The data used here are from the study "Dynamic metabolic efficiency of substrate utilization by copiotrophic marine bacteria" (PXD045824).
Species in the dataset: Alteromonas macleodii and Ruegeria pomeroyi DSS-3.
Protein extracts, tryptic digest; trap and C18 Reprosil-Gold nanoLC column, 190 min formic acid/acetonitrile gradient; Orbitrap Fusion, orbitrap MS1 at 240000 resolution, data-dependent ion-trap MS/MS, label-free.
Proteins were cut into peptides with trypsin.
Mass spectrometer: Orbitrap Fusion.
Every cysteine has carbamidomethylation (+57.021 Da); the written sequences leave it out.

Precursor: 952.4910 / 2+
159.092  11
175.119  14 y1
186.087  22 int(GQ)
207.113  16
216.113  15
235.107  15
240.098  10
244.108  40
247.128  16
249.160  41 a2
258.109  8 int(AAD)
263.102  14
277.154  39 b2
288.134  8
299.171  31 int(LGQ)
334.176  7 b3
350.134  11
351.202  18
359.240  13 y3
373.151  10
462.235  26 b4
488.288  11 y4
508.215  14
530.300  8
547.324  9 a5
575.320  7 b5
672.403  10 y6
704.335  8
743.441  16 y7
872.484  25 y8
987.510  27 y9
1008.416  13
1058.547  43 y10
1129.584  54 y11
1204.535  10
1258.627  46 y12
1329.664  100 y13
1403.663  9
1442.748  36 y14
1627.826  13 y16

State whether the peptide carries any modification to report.
No, none to report.

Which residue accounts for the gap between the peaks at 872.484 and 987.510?
That is a gap of 115.026, so it matches aspartate (D) (residue mass 115.027).

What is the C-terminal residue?
Arginine (R)

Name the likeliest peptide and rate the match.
{"YLGQIAEAADEAAIEAIR": 0.99}

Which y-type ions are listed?
y1, y3, y4, y6, y7, y8, y9, y10, y11, y12, y13, y14 and y16.

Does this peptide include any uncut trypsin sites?
No missed cleavages.

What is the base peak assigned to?
The ion y13 accounts for m/z 1329.664: the last 13 residues (AEAADEAAIEAIR), charge 1+.